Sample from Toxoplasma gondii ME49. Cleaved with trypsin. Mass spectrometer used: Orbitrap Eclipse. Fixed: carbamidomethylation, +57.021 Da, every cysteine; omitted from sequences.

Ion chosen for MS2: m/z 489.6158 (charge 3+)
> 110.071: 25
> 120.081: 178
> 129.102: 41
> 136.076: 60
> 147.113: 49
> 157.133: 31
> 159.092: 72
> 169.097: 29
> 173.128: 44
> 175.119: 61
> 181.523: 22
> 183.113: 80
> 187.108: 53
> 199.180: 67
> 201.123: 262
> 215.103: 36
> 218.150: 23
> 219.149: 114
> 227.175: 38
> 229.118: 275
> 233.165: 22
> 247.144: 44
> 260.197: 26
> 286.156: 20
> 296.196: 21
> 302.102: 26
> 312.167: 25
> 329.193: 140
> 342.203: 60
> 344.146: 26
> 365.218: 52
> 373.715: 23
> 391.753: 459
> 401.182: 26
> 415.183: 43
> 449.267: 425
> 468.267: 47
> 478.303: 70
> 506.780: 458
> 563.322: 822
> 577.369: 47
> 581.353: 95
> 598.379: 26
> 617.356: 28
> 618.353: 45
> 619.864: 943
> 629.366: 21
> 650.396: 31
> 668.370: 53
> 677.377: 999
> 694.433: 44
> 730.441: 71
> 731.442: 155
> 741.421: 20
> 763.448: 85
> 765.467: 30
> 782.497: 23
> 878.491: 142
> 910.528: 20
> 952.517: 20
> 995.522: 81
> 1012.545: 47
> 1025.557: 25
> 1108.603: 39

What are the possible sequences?
#1 IDILDDALLRPGR, probability 0.99

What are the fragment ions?
y1: 175.119
y3: 329.193
y5: 598.379
y7: 782.497
y7++: 391.753
y8++: 449.267
y9: 1012.545
y9++: 506.780
y10++: 563.322
y11++: 619.864
y12++: 677.377
b2: 229.118
b3: 342.203
b11++: 618.353
y3-NH3: 312.167
y4-NH3: 468.267
y5-NH3: 581.353
y6-NH3: 694.433
y7-NH3: 765.467
y9-NH3: 995.522
y10-NH3: 1108.603
y12-H2O++: 668.370
a2: 201.123
int(IL-CO): 199.180
int(IL): 227.175
int(LDD): 344.146
int(LDDA): 415.183

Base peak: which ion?
The ion y12++ gives the peak at m/z 677.377; it corresponds to the last 12 residues (DILDDALLRPGR), charge 2+.